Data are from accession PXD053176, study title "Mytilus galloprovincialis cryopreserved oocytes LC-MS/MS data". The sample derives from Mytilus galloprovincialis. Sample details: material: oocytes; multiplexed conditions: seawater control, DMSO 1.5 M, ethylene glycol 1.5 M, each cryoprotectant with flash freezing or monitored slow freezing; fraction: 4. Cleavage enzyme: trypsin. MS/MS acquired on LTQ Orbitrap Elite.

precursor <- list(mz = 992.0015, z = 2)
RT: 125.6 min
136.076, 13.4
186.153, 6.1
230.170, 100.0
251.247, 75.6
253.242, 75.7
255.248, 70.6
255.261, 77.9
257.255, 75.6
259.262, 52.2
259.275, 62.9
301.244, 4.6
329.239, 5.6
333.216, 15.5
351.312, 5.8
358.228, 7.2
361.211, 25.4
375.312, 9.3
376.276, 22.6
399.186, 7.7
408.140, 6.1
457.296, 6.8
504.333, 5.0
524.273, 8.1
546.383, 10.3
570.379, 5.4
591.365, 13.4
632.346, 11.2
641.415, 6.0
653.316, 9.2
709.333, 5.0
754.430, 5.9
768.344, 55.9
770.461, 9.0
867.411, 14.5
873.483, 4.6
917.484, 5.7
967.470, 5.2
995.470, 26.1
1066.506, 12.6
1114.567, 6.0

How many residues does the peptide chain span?
Residues: 12.

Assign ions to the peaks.
136.076 immonium Y; 230.170 whole tag; 333.216 a1; 361.211 b1; 376.276 y1; 408.140 YED internal; 504.333 y2; 524.273 b2; 591.365 y3; 653.316 b3; 754.430 y4; 768.344 b4; 867.411 b5; 917.484 y5; 967.470 a6; 995.470 b6; 1066.506 b7

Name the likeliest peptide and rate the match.
(+229.16)-MYEDVQAYYSQK(+229.16)
Assignment confidence: 99%
Likely co-fragmented peptide: (+229.16)-GAVLAEVPTAEVTGQVGR (2+), giving 358.228 b2; 457.296 b3; 570.379 b4; 641.415 b5; 770.461 b6